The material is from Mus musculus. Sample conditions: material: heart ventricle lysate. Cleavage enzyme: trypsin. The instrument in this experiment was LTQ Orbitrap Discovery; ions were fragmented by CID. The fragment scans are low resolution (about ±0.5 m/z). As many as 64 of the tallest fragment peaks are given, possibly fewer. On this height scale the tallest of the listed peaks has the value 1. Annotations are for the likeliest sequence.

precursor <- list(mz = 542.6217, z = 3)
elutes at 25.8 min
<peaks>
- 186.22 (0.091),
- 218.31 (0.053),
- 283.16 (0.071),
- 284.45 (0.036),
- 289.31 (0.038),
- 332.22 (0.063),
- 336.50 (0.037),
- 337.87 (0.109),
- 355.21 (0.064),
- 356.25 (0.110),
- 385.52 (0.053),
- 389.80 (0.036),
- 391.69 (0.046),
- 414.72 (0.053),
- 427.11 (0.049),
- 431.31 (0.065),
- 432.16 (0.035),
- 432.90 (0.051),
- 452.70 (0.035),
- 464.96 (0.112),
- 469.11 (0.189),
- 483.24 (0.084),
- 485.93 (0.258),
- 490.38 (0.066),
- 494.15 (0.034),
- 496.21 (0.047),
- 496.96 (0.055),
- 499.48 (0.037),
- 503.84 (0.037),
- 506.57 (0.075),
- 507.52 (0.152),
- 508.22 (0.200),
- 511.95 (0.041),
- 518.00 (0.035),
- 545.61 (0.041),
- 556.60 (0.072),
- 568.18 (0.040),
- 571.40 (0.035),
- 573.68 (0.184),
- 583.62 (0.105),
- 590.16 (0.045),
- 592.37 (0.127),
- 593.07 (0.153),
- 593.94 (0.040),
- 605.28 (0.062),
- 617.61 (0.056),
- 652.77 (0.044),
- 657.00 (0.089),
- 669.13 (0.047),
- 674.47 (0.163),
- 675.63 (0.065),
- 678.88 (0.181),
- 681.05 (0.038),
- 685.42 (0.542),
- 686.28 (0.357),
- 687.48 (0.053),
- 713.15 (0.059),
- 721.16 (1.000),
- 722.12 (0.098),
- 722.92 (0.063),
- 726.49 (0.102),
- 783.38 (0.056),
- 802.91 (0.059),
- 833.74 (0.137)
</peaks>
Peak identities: y6 674.47, y6++ 337.87, y11++ 592.37, y12++ +E 657.00, y13++ +G 685.42, y14++ +A 721.16, b1 +(cam)-K 186.22, y11-H2O++ 583.62, b7 or b14++ 726.49, y6 isotope 675.63
Potential peptides: {"(cam)-KAGEVPSPEAGRNTR": 0.70, "K(cam)AGEVPSPEAGRNTR": 0.20}
The site of the modification is ambiguous.
Protein: Mitochondrial fission process protein 1 (Mtfp1, Q9CRB8); Residues: 62-76; Neutral mass: 1624.843 Da